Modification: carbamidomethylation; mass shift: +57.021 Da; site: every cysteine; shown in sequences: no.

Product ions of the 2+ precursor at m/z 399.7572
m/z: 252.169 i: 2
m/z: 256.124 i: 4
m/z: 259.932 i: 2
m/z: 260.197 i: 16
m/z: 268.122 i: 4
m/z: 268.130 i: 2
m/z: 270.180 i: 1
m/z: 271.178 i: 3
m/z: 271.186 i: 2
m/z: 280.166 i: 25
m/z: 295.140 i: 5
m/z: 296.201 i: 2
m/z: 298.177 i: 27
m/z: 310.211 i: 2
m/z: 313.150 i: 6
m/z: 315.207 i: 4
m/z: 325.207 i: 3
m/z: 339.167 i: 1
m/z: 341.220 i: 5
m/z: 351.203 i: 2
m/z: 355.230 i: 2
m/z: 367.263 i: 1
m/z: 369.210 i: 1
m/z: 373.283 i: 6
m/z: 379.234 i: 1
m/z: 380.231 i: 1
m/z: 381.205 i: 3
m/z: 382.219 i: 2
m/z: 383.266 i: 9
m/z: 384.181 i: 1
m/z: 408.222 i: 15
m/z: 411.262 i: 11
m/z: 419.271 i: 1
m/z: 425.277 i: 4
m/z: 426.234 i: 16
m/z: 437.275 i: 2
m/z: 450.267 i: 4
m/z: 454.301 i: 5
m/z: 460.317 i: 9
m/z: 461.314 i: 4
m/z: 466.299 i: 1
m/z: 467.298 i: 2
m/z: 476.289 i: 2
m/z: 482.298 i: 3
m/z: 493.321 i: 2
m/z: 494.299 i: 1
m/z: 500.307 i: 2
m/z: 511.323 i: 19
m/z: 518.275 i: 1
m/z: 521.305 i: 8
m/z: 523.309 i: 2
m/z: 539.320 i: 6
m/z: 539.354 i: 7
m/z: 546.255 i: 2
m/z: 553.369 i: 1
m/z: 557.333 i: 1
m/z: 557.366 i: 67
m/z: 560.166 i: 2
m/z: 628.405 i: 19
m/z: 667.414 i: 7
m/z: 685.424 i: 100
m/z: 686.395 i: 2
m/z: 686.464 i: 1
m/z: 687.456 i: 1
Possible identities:
1. IGAPSLLK: 0.99
PTMs: none
Chemical formula: C37H67N9O10
Calculated mass: 797.5011 Da
Precursor mass error: -1.6 ppm
Matched intensity: 76%
Bonds covered: 6 of 7
Protein: N5-carboxyaminoimidazole ribonucleotide synthase (purK, A0A0H3CBG8)
Species: Caulobacter vibrioides
Measured neutral mass: 797.500 Da
Residues whose order the peaks leave open: L7-K8
Identified fragments:
- 685.424: y7
- 557.366: y5
- 298.177: int. PSL
- 280.166: int. PSL-H2O
- 511.323: a6
- 628.405: y6
- 426.234: b5
- 260.197: y2
- 408.222: b5-H2O
- 411.262: int. PSLL
- 460.317: y4
- 521.305: b6-H2O
- 539.354: y5-H2O
- 667.414: y7-H2O
- 313.150: int. GAPS
- 373.283: y3
- 539.320: b6
- 270.180: y5-H2O++

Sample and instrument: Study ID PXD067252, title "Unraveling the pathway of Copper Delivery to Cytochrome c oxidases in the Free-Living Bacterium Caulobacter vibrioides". Taxonomy: Caulobacter vibrioides NA1000. Experimental condition: strain: NA1000; material: whole cells. enzyme=trypsin. The mass spectrometer was timsTOF Pro.